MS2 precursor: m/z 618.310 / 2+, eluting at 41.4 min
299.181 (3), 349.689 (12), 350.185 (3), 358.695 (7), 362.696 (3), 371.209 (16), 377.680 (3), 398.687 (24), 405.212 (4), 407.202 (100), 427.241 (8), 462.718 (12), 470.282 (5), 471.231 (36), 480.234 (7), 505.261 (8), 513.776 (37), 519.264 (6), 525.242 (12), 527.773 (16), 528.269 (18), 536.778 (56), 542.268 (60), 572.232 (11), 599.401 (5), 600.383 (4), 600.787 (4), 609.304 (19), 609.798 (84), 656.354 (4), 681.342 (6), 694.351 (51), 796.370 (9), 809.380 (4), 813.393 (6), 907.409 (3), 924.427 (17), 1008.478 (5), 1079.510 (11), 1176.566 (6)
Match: RAAQDRDQIY, 0.99
Modifications: none; Monoisotopic mass: 1234.6054 Da; Share of listed intensity explained: 71%
Peak labels:
ion	m/z
y5+	694.35
y6+	809.38
y8+	1008.48
y9+	1079.51
b3+	299.18
b4+	427.24
b5+	542.27
b6++	349.69
b7+	813.39
b7++	407.20
b8++	471.23
b9++	527.77
y3-H2O+	405.21
b5-NH3+	525.24
b6-NH3+	681.34
b7-NH3+	796.37
b7-NH3++	398.69
b8-NH3+	924.43
b8-NH3++	462.72
b9-NH3++	519.26
p-H2O++	609.30
p-NH3++	609.80

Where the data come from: Organism: Homo sapiens. The sample: material: peripheral blood mononuclear cells; clinical group: acute myeloid leukemia; extract: HLA-bound peptides (immunoprecipitation). No protease was used to prepare these peptides. Fragment ions were generated by CID.